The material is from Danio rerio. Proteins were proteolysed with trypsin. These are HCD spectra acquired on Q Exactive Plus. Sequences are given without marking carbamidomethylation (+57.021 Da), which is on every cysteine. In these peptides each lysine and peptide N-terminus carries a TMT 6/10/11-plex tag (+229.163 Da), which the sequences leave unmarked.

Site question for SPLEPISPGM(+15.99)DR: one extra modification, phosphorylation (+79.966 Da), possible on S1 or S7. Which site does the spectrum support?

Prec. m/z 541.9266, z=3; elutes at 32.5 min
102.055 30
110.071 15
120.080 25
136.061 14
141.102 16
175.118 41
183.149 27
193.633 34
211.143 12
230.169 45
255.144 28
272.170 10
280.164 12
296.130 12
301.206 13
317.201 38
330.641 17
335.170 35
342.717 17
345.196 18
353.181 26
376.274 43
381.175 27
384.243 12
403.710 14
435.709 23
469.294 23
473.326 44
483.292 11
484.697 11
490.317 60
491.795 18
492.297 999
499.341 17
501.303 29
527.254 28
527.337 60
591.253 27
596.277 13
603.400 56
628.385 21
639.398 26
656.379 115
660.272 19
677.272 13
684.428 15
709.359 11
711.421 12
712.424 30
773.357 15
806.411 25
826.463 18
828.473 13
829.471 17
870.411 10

The site turns out to be S7: SPLEPIS(+79.97)PGM(+15.99)DR. S7 accounts for b1 at 317.201, b3 at 527.337 and b4 at 656.379, which S1 cannot do.

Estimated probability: 99%
Fragment annotation: 102.06 [immonium E] | 175.12 [y1] | 230.17 [cleaved tag] | 296.13 [y5^2] | 317.20 [b1] | 330.64 [y6-H3PO4^2] | 435.71 [y8-H3PO4^2] | 484.70 [y8^2] | 499.34 [a3] | 527.25 [y5-CH4SO] | 527.34 [b3] | 591.25 [y5] | 628.39 [a4] | 656.38 [b4] | 660.27 [y6-H3PO4] | 773.36 [y7-H3PO4] | 870.41 [y8-H3PO4]